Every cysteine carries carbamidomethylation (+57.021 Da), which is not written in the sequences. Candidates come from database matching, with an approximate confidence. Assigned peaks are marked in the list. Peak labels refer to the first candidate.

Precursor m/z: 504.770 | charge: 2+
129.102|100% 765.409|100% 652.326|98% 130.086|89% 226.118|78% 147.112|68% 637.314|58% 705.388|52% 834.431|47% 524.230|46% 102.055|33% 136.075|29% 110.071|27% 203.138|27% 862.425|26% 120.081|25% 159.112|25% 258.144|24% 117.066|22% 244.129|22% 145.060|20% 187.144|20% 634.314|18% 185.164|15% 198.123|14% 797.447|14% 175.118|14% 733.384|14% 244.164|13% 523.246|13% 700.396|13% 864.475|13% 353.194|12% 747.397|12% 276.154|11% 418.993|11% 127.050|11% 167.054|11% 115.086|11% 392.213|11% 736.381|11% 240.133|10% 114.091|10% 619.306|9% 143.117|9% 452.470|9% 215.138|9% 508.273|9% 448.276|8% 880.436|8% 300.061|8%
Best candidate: unidentified

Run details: Biological source: Equus caballus. Sample conditions: material: synovial fluid; extract: ProteoMiner depleted. Digested with trypsin. Data were collected on Q Exactive.